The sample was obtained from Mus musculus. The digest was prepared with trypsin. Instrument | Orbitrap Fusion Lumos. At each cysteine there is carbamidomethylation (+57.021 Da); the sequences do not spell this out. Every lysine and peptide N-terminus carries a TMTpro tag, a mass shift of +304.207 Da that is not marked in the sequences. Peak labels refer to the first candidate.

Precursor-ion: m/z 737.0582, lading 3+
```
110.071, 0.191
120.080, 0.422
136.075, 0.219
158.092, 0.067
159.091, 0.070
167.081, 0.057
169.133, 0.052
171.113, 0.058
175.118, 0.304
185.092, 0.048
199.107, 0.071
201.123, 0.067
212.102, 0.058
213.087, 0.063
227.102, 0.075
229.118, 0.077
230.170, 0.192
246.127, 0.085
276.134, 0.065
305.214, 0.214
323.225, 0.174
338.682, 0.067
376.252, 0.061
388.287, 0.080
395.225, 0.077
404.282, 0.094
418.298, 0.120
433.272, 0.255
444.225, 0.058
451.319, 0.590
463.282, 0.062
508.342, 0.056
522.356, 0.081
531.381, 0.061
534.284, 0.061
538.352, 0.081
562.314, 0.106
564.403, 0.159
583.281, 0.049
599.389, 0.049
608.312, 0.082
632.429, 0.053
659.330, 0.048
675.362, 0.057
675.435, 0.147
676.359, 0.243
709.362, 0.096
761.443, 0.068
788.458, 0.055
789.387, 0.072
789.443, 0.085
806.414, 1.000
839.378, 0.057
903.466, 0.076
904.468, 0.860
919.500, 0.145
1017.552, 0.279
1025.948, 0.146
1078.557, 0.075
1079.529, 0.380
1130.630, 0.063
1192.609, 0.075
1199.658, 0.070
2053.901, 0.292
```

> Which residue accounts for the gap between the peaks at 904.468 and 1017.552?
The observed gap, 113.084, agrees with the residue mass of leucine or isoleucine (L/I), 113.084.

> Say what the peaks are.
y1 +R 175.118 | y5 608.312 | y6 +T 709.362 | y7 +P 806.414 | y8 +I 919.500 | y9 +C 1079.529 | y10 +I 1192.609 | b1 +Q 433.272 | b2 +E 562.314 | b3 +N 676.359 | b4 +L 789.443 | b5 +D 904.468 | b6 +L 1017.552 | b7 +I 1130.630 | y1-NH3 158.092 | y7-NH3 789.387 | b3-NH3 659.330 | a4 761.443 | int(PT-CO) 171.113 | int(PT) 199.107 | int(LD-CO) 201.123 | int(LD) 229.118 | int(FQ) 276.134 | F immonium 120.080 | whole tag 305.214

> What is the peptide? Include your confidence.
QENLDLICIPTSFQAR
Certainty: confident, 99%
Alternative assignments: -

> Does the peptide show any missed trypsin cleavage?
Missed cleavages: none.

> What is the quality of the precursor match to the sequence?
The m/z calculates to 737.0584, so the error is -0.3 ppm.

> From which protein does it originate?
Ribose-5-phosphate isomerase (Rpia, P47968), residues 114 to 129.